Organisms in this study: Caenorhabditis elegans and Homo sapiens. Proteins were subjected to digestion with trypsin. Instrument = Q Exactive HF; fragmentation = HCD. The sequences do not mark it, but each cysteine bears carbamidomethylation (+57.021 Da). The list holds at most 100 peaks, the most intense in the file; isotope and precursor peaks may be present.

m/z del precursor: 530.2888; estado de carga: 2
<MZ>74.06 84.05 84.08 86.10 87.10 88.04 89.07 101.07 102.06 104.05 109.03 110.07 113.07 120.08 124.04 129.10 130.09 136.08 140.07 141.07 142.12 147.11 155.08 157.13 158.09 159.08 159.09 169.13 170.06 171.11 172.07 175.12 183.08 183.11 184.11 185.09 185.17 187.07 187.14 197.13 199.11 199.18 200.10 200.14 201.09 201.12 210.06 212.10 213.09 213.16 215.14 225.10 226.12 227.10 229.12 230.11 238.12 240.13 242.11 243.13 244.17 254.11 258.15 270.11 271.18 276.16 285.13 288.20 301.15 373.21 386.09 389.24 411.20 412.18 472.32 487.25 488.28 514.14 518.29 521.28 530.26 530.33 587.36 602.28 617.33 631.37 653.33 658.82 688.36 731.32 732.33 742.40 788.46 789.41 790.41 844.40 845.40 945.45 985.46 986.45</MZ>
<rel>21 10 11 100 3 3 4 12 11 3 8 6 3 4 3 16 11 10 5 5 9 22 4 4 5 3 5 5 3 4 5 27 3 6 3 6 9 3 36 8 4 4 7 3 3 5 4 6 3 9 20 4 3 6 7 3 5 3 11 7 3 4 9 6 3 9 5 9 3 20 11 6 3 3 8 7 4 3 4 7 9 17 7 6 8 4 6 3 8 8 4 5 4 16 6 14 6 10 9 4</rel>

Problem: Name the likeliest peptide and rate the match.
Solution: QTAQLEIEK
Certainty: very strong, 99%
Close rivals: none found

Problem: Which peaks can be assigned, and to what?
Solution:
m/z 147.11: y1
m/z 276.16: y2
m/z 389.24: y3
m/z 518.29: y4
m/z 631.37: y5
m/z 230.11: b2
m/z 301.15: b3
m/z 129.10: y1-H2O
m/z 130.09: y1-NH3
m/z 258.15: y2-H2O
m/z 742.40: y6-NH3
m/z 212.10: b2-H2O
m/z 213.09: b2-NH3
m/z 411.20: b4-H2O
m/z 412.18: b4-NH3
m/z 653.33: b6-H2O
m/z 101.07: a1
m/z 521.28: parent-H2O^2+
m/z 74.06: Imm-T
m/z 84.05: Imm-E-H2O
m/z 84.08: Imm-K-NH3
m/z 86.10: Imm-L/I
m/z 102.06: Imm-E
m/z 87.10: Imm-L/I iso1

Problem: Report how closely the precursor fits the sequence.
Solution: A theoretical m/z of 530.2877 puts the error at +2.1 ppm.

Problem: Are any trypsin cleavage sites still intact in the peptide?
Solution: Zero.

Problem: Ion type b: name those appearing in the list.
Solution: b2 and b3.

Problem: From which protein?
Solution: Protein containing ALS2cr12 (ALS2CR12) signature (pals-26, Q17466, Caenorhabditis elegans), residues 190 to 198.